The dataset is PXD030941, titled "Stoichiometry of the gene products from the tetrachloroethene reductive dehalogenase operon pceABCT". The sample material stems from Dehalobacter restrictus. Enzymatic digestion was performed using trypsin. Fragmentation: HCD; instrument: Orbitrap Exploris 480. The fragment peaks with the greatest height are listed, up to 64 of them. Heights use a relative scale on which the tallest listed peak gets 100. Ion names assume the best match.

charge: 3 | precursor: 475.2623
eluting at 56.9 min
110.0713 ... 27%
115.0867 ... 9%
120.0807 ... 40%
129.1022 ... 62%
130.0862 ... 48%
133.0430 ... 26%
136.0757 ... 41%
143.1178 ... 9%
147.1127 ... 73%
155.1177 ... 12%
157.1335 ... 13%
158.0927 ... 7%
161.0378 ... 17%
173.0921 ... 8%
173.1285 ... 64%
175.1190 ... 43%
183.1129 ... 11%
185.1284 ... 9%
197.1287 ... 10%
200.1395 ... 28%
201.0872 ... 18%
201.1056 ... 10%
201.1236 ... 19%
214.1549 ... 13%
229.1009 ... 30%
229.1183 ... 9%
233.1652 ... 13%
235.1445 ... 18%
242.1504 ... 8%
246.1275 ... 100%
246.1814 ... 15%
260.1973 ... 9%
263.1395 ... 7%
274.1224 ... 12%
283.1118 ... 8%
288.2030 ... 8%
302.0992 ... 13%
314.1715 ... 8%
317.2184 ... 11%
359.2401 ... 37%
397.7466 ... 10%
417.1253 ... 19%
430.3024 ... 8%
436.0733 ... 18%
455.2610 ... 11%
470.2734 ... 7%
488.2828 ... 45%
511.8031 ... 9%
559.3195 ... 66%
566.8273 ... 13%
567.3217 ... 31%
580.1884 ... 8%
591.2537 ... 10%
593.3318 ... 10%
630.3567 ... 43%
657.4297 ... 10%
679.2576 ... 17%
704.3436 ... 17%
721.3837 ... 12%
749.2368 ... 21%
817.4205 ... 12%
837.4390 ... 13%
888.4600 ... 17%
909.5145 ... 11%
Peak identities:
m/z 147.11: y1
m/z 246.18: y2
m/z 317.22: y3
m/z 430.30: y4
m/z 657.43: y6
m/z 397.75: y7++
m/z 909.51: y8
m/z 455.26: y8++
m/z 511.80: y9++
m/z 274.12: b2
m/z 129.10: y1-H2O
m/z 130.09: y1-NH3
m/z 566.83: y10-H2O++
m/z 567.32: y10-NH3++
m/z 133.04: a1
m/z 246.13: a2
m/z 110.07: imm H
Top candidate: C[Carbamidomethyl]IQIDHNLLAVK
Confidence: 99%
Other possibilities: nothing close
Mods: carbamidomethylation on C1; Formula: C62H106N18O18S; Calculated monoisotopic mass: 1422.7653 Da; Precursor mass error: -0.2 ppm; Matched intensity: 35%; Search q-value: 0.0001; Protein: Bifunctional chorismate mutase/prephenate dehydratase (pheA, A0A857DID0); Species: Dehalobacter restrictus; Precursor neutral mass: 1422.765 Da